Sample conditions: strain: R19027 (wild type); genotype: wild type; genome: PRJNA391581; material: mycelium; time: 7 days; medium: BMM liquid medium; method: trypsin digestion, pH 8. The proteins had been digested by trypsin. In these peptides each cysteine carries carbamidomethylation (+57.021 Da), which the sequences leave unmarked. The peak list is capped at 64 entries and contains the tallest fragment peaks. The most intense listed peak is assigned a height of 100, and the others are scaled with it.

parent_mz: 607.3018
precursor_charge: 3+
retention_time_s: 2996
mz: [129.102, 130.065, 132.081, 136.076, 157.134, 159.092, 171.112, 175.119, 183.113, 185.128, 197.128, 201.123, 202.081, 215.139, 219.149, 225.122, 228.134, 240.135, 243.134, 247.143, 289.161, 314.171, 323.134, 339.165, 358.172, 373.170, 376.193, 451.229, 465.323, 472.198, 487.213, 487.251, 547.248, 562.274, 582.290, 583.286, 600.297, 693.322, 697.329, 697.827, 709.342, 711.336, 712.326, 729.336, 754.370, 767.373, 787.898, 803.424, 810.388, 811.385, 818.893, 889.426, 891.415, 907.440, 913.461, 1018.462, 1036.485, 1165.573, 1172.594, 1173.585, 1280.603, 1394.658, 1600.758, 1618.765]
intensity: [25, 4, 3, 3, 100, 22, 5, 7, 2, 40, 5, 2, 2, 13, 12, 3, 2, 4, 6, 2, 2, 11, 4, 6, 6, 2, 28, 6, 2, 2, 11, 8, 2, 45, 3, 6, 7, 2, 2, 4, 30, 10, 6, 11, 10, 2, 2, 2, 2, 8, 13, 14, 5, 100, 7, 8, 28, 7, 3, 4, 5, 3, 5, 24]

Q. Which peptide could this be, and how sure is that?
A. AIELNDKEPTFWSNR, very strong

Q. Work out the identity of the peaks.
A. a2 157.134; W immonium 159.092; y1 175.119; b2 185.128; int SN 202.081; int IE-CO 215.139; int IE-H2O 225.122; int LN 228.134; int IE 243.134; y2 289.161; b3 314.171; int NDK 358.172; int DKE 373.170; y3 376.193; int NDKE 487.213; y4 562.274; y11++ 697.329; y5 709.342; y6 810.388; y7-H2O 889.426; y7 907.440; b8 913.461; y8 1036.485

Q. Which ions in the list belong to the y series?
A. y1, y2, y3, y4, y5, y6, y7, y8 and y11.

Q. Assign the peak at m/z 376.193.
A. m/z 376.193, ion y3, the last 3 residues (SNR), charge 1+.